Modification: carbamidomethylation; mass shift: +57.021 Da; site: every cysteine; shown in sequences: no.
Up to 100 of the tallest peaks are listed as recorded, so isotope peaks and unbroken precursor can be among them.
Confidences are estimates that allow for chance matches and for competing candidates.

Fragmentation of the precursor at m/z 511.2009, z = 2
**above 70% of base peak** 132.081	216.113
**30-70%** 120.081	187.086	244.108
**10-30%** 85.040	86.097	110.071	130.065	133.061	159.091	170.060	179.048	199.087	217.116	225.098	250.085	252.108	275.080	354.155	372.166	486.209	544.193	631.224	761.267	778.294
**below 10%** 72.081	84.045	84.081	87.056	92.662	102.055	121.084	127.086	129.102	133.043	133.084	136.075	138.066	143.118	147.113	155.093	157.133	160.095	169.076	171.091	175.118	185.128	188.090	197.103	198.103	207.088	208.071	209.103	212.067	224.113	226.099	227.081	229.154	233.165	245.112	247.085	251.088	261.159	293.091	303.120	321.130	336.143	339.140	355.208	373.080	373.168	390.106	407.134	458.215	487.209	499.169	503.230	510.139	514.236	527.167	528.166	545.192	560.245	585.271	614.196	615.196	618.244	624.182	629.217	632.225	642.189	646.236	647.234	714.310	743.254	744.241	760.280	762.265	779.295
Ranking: {"GWFSHNCN": 0.99}
Formula: C44H56N14O13S; Calculated mass: 1020.3872 Da; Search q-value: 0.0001; Source protein: Scavenger receptor cysteine-rich domain-containing protein DMBT1 (DMBT1, Q9UGM3); Residues: 1969-1976; Cleavage: one end was not made by the enzyme
Identified fragments: 133.061 [y1+], 293.091 [y2+], 407.134 [y3+], 544.193 [y4+], 631.224 [y5+], 778.294 [y6+], 244.108 [b2+], 275.080 [y2-H2O+], 390.106 [y3-NH3+], 527.167 [y4-NH3+], 614.196 [y5-NH3+], 760.280 [y6-H2O+], 761.267 [y6-NH3+], 226.099 [b2-H2O+], 216.113 [a2+], 197.103 [internal SH-CO], 207.088 [internal SH-H2O], 224.113 [internal HN-CO], 225.098 [internal SH], 252.108 [internal HN], 321.130 [internal SHN-H2O], 339.140 [internal SHN], 354.155 [internal FSH-H2O], 372.166 [internal FSH], 486.209 [internal FSHN], 499.169 [internal SHNC], 87.056 [immonium N], 110.071 [immonium H], 120.081 [immonium F], 133.043 [immonium C(cam)], 159.091 [immonium W], 121.084 [immonium F 13C], 160.095 [immonium W 13C], 217.116 [a2+ 13C], 245.112 [b2+ 13C], 373.168 [internal FSH 13C], 487.209 [internal FSHN 13C], 528.166 [y4-NH3+ 13C], 545.192 [y4+ 13C], 615.196 [y5-NH3+ 13C], 632.225 [y5+ 13C], 762.265 [y6-NH3+ 13C], 779.295 [y6+ 13C]

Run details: Sample source (organism): Homo sapiens. Conditions of this sample: material: saliva. Peptides were produced with trypsin as the protease. Acquisition: HCD on Q Exactive.